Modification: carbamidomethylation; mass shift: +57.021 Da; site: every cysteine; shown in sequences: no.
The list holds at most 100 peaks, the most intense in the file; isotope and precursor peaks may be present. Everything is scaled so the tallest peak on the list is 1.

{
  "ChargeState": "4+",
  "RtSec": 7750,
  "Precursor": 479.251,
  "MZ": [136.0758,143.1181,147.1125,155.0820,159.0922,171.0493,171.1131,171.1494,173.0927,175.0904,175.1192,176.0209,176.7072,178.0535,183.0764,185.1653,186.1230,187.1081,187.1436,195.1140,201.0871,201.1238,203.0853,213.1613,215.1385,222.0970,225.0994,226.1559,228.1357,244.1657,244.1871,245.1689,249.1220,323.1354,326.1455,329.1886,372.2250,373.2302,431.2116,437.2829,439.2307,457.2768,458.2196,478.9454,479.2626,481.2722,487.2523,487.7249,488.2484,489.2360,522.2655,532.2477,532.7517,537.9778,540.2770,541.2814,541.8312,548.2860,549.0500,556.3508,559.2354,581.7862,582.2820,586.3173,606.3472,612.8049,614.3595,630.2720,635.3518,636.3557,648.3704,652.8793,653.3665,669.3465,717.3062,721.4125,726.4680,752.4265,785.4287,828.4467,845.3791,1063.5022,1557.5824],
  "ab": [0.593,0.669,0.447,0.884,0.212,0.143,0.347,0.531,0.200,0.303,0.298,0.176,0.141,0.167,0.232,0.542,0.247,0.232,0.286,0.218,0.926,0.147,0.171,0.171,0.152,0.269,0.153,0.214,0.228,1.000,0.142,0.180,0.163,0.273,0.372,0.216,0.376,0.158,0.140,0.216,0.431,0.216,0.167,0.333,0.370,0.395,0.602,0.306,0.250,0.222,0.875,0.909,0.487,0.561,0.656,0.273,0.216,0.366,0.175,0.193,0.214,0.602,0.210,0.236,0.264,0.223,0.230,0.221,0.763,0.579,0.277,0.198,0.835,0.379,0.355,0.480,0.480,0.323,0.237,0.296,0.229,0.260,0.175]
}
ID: TSHITIVVSDGKEEAKEA (prob. 0.90)
Modified residues: none
Monoisotopic mass: 1912.9742 Da
Share of listed intensity explained: 29%
Bonds covered: 7 of 17
Order not fixed by the main ion series: T1-H3, S9-D10, G11-A18
Assignments:
y2-18	201.0871
b3	326.1455
y8^2	431.2116
b4	439.2307
b5-18	522.2655
y10^2	532.2477
y10^2 iso1	532.7517
b5	540.2770
b5 iso1	541.2814
y11^2	581.7862
b6-18	635.3518
b6-18 iso1	636.3557
b6	653.3665
b7	752.4265
y10	1063.5022
Probable co-eluting peptide: EATGLGLKDAKELVDGAPK (4+), giving y1 147.1125, y2 244.1657, y4 372.2250, y5 487.2523, y6 586.3173, y8 828.4467

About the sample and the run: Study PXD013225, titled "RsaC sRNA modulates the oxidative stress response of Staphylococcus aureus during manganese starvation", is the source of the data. The biological material was derived from Staphylococcus aureus. Sample details: material: cytoplasmic proteins; method: label-free nanoLC-MS/MS. Proteolytic enzyme: trypsin.